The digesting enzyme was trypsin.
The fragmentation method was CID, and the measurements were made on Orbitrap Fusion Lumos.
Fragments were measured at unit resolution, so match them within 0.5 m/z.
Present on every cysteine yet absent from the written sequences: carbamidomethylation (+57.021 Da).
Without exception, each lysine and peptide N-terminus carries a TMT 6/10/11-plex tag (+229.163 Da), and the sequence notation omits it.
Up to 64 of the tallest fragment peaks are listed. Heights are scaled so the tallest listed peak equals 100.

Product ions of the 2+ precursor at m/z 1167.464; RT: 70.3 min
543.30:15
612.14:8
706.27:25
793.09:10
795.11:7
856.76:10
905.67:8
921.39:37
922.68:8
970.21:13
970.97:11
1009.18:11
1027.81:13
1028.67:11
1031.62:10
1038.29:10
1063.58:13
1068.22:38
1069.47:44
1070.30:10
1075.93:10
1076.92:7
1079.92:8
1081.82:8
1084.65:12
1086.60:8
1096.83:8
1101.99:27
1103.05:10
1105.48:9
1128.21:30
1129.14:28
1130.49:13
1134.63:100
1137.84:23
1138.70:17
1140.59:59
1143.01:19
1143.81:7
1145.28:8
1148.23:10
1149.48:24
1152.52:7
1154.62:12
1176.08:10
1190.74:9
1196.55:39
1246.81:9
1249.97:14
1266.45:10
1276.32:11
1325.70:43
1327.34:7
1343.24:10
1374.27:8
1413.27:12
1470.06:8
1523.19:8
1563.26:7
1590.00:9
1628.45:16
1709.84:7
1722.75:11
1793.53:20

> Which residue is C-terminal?
Tyrosine, symbol Y.

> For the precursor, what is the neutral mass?
Subtract 1.00728 from the m/z and multiply the result by 2: 2332.913 Da.

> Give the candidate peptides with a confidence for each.
  VVDYSQFQES[Phospho]DDADEDY (prob. 0.98)

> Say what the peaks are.
543.30: b3
612.14: y5
706.27: b4
793.09: b5
921.39: b6
1009.18: y8
1068.22: b7
1196.55: b8
1266.45: y10
1325.70: b9
1413.27: y11
1628.45: y13
1722.75: b12
1793.53: b13

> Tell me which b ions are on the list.
b3, b4, b5, b6, b7, b8, b9, b12 and b13.

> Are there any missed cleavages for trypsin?
No missed sites.

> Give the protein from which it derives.
Nuclear ubiquitous casein and cyclin-dependent kinase substrate 1 (NUCKS1, Q9H1E3), residues 10 to 26.